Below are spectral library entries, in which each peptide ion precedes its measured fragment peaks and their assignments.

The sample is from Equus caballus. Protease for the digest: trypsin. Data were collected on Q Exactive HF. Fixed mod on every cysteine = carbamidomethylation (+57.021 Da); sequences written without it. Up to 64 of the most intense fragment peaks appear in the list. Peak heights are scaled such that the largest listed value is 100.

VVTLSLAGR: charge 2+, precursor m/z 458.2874
130.087=22
136.076=100
143.082=9
143.118=21
147.045=6
147.113=25
155.082=5
157.134=8
158.093=11 = y1-NH3
159.077=5
171.077=18
171.113=7
171.150=36 = a2
172.072=6
173.093=5
173.129=12
175.120=38 = y1
177.103=28
183.114=6
185.129=5
185.166=7
187.145=25
197.129=5
199.145=17 = b2
201.124=26
215.115=4 = y2-NH3
215.140=11
217.134=9
219.081=4
221.129=5
223.109=6
229.119=18
231.171=7
235.120=13
240.135=5
243.110=5
243.146=9 = y5-H2O 2+
245.130=7
246.182=5
249.160=9
251.151=5
253.094=5
255.146=10
282.182=6 = b3-H2O
284.173=5
286.152=5 = y3-NH3
301.188=10
303.178=8 = y3
303.752=6
343.210=14
391.235=6
416.262=6 = y4
485.284=7 = y5-H2O
503.296=30 = y5
559.359=4
615.383=7
616.381=11 = y6
630.395=6
631.369=9
638.335=9
656.337=8
673.403=7
717.428=47 = y7
745.411=5
Estimated confidence: 0.99

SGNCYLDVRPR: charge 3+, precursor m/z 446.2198
130.087=7
131.082=5
132.077=7
133.044=23 = Imm-C(cam)
136.076=44 = Imm-Y
145.061=25 = b2
147.113=16
149.046=8
158.093=6 = y1-NH3
167.056=13
167.082=6
171.077=21
172.072=6 = internal-GN
173.129=5
175.120=49 = y1
187.145=4
195.077=12
196.976=14
196.987=8
199.181=4
224.065=4
225.043=4
231.099=5
239.151=12
242.114=5
244.166=15
249.160=5
254.162=5 = y2-H2O
255.146=14 = y2-NH3
256.177=4 = internal-VR
260.197=5
264.175=90 = y4 2+
272.172=45 = y2
275.082=4 = internal-NC
288.203=5
296.107=23 = internal-CY-CO
299.136=4
303.747=7
303.766=11
324.101=8 = internal-CY
342.019=5
343.998=6
359.030=29
359.135=13
360.030=100
361.027=19
371.242=14
387.131=8
411.248=13 = y3-NH3
418.210=16
450.147=8
510.317=26 = y4-NH3
527.342=13 = y4
539.779=5 = y8 2+
582.333=4
588.286=4 = y9-NH3 2+
600.348=4
625.341=20 = y5-NH3
631.362=4
642.369=5 = y5
662.399=7
738.426=14 = y6-NH3
755.449=13 = y6
901.492=5 = y7-NH3
Estimated confidence: 0.99

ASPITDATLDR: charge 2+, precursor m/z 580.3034
130.087=4
131.082=4 = a2
135.883=3
136.076=15
147.113=5
149.709=3
157.098=4
159.077=5 = b2
171.113=4
175.120=35 = y1
183.150=100 = internal-PI-CO
200.175=3
201.124=4
207.114=4
211.134=3
211.144=27 = internal-PI
231.166=3
238.119=13 = b3-H2O
239.115=4
253.167=6
270.109=4
281.071=4
303.759=24
312.193=7 = internal-PIT
322.650=3
332.242=3
371.156=4
427.222=5 = internal-PITD
504.279=5 = y4
509.357=4
515.331=7
530.214=4
575.316=52 = y5
628.344=5
690.343=28 = y6
791.392=96 = y7
903.454=14
904.477=31 = y8
953.261=4
1001.529=15 = y9
Estimated confidence: 0.99

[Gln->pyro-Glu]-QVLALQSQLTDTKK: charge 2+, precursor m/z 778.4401
130.086=13 = y1-NH3
131.118=5
133.043=4
136.076=7
143.082=5
147.113=12 = y1
155.082=3
157.133=6 = internal-LA-CO
169.134=10
171.077=21
175.119=14
178.053=4
183.113=4 = a2
185.129=11 = internal-LA
186.330=3
197.128=5
199.107=6
212.103=20
215.140=4 = internal-LT
216.098=11 = internal-QS
216.134=3
226.119=11
230.150=5 = internal-TK
240.097=3
242.150=7 = internal-LQ
260.106=4
275.208=6 = y2
284.161=4
296.196=6 = a3
298.175=4
303.756=20
311.172=6
313.186=4 = internal-ALQ
321.192=4
324.192=100 = b3
356.162=4
367.235=6 = a4
371.224=4
376.254=18 = y3
389.555=3
395.229=60 = b4
491.281=4 = y4
508.312=4 = b5
549.280=15
592.329=13 = y5
624.014=3
705.412=5 = y6
763.375=5
768.406=5
833.460=4 = y7
920.507=36 = y8
949.477=25
1030.547=5 = y9-H2O
1031.536=14 = y9-NH3
1043.464=4
1048.551=16 = y9
1079.549=4
1144.965=4
1161.645=17 = y10
1172.511=4
1259.634=19
1273.553=7
1360.685=4
1417.546=3
Estimated confidence: 0.99